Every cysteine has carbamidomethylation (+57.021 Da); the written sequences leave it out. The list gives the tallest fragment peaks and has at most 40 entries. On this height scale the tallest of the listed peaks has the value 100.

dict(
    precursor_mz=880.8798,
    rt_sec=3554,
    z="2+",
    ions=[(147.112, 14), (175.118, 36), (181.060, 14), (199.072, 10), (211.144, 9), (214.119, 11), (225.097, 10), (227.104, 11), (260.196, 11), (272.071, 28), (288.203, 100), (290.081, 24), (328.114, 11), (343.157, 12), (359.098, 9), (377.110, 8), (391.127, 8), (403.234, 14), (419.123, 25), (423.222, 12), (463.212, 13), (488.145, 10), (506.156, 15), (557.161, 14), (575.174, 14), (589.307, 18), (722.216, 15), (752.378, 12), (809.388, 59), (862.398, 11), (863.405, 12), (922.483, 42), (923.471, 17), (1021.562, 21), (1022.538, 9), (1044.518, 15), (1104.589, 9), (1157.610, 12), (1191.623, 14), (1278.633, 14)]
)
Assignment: [Acetyl]-SCESSM[Oxidation]VLGYWDIR
Confidence in the match: 90%
Molecular formula: C75H113N19O26S2
Precursor error: -5.4 ppm
Share of listed intensity explained: 65%
Bond coverage: 11 of 13
Organism: Homo sapiens
Measured neutral mass: 1759.745 Da
Order not fixed by the main ion series: S1-C2, S5-M6
Identified fragments: 288.203 y2, 809.388 y6, 922.483 y7, 175.118 y1, 272.071 b2-H2O, 419.123 b3, 290.081 b2, 1021.562 y8, 589.307 y4, 506.156 b4, 722.216 b6-H2O, 1191.623 y10-CH4SO, 403.234 y3, 575.174 b5-H2O, 752.378 y5, 488.145 b4-H2O, 1104.589 y9-CH4SO, 391.127 a3, 377.110 internal-CES

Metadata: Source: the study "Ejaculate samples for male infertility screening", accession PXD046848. Biological source: Homo sapiens. Sample details: material: spermatozoa; clinical group: healthy normozoospermic fertile. Protein digestion was performed with trypsin. Measured on Q Exactive HF.